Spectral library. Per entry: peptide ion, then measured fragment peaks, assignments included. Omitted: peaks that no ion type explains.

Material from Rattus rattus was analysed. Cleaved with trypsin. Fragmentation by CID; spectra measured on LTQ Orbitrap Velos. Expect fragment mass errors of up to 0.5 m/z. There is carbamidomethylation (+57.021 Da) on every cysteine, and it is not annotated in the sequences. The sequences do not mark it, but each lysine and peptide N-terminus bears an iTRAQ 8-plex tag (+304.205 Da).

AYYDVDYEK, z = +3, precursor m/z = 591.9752
372.37 13 y3²⁺
376.39 14 b1
409.42 7 b4²⁺
429.80 5 y4²⁺
451.41 100 y1
452.39 12 y1+i
458.94 12 b5²⁺
479.44 5 y5²⁺
516.45 9 b6²⁺
539.34 26 b2
540.38 4 b2+i
562.39 41 y2-H2O
702.48 13 b3
703.46 4 b3+i
743.53 22 y3
744.52 5 y3+i
817.50 40 b4
818.49 11 b4+i
840.54 4 y4-H2O
858.54 23 y4
859.53 8 y4+i
916.57 23 b5
917.56 9 b5+i
1031.57 53 b6
1032.55 25 b6+i
1194.52 6 b7
1195.56 4 b7+i
Estimated confidence: 99%